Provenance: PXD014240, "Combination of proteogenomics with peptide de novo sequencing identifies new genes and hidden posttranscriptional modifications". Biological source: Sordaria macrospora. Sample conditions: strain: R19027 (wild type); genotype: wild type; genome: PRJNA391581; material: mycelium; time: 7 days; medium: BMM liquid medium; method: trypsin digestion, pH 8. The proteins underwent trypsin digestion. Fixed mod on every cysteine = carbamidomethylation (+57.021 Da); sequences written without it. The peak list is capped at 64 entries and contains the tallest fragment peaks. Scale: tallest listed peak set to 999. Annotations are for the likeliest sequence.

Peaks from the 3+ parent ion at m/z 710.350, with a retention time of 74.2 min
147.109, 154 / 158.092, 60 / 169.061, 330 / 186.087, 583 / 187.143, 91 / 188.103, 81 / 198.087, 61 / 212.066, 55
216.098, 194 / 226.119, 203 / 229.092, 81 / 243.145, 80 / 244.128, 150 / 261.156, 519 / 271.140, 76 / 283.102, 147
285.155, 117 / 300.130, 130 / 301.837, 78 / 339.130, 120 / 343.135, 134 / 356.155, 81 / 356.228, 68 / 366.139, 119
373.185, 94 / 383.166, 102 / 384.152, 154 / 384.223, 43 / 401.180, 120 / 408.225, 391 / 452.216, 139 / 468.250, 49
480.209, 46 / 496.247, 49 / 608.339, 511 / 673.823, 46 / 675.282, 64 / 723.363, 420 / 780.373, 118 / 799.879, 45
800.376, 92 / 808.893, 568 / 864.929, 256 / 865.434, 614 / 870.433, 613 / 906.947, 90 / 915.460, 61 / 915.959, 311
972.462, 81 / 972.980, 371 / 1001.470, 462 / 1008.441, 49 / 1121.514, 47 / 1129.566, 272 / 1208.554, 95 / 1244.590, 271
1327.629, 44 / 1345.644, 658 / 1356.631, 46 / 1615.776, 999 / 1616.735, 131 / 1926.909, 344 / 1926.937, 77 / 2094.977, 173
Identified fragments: 261.156 = y2 | 408.225 = y3 | 608.339 = y5 | 723.363 = y6 | 870.433 = y7 | 1001.470 = y8 | 1129.566 = y9 | 1244.590 = y10 | 1345.644 = y11 | 1615.776 = y14 | 864.929 = y15(2+) | 915.460 = y16(2+) | 972.462 = y17(2+) | 186.087 = b2 | 300.130 = b3 | 401.180 = b4 | 243.145 = y2-H2O | 244.128 = y2-NH3 | 1327.629 = y11-H2O | 799.879 = y14-NH3(2+) | 906.947 = y16-NH3(2+) | 1926.937 = y17-NH3 | 169.061 = b2-NH3 | 283.102 = b3-NH3 | 383.166 = b4-H2O | 384.152 = b4-NH3 | 496.247 = b5-H2O | 158.092 = a2 | 373.185 = a4 | 188.103 = NT-CO internal | 198.087 = NT-H2O internal | 216.098 = NT internal | 229.092 = NN internal | 271.140 = GNV internal | 285.155 = LGN internal | 384.223 = LGNV internal
Proposed peptides:
#1 ANNTLGNVTDKMFDSLFNK (prob. 99%)
Modified residues: none; Theoretical neutral mass: 2128.0259 Da; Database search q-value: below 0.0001; Source protein: Histone H1 (SMACR_05926, A0A8S8ZTV5); Residues: 69-87; Measured neutral mass: 2128.028 Da; Order taken from the database: A1-N2, G6-V8, S15-L16, N18-K19